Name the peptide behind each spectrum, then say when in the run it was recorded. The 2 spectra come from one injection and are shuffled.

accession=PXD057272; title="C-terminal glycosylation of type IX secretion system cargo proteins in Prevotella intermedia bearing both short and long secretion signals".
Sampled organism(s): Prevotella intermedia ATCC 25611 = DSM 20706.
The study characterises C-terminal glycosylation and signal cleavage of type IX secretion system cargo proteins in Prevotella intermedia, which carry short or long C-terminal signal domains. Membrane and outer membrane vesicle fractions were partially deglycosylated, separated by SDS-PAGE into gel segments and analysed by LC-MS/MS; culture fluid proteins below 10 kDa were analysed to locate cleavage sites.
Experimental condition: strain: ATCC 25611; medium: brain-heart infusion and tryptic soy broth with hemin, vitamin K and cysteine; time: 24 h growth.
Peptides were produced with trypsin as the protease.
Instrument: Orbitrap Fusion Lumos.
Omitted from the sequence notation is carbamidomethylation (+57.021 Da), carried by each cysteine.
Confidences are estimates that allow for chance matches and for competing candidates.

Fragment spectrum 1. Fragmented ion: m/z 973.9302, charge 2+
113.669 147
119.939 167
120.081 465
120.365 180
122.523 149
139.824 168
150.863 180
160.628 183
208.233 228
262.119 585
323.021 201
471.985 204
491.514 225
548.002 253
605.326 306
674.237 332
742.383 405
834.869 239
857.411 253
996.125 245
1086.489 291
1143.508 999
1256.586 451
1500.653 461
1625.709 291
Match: FNNADELGNDN(deam)HSTEIR - firm, 99%
Peak identities:
605.326,y5
742.383,y6
857.411,y7
1086.489,y9
1143.508,y10
1256.586,y11
1500.653,y13
262.119,b2
674.237,b6-NH3
120.081,F immonium
RT: 27.3 min

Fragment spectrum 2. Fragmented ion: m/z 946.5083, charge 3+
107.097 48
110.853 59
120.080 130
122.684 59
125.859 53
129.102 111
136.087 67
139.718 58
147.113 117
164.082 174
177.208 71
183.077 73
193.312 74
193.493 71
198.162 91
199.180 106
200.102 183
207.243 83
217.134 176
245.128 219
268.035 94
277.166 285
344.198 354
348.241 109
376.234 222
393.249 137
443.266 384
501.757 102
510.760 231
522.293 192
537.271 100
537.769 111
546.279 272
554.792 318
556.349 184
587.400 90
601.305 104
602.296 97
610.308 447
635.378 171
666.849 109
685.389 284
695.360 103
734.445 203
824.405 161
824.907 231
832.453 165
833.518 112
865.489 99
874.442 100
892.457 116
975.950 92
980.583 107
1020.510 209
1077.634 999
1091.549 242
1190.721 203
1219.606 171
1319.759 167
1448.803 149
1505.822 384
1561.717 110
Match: (+26)-HLVKEDGSQAQLGEELPFVVIEFVK - good, 85%
Peak identities:
147.113,y1
393.249,y3
522.293,y4
635.378,y5
734.445,y6
833.518,y7
980.583,y8
1077.634,y9
1190.721,y10
1319.759,y11
1448.803,y12
1505.822,y13
164.082,b1
277.166,b2
376.234,b3
892.457,b8
1020.510,b9
510.760,b9++
1091.549,b10
546.279,b10++
1219.606,b11
610.308,b11++
666.849,b12++
695.360,b13++
824.405,b15++
129.102,y1-H2O
874.442,b8-H2O
501.757,b9-H2O++
537.271,b10-H2O++
537.769,b10-NH3++
601.305,b11-H2O++
136.087,a1
348.241,a3
200.102,internal QA
217.134,internal PF-CO
245.128,internal PF
344.198,internal PFV
443.266,internal PFVV
556.349,internal PFVVI
685.389,internal PFVVIE
120.080,F immonium
824.907,b15++ iso1
RT: 57.4 min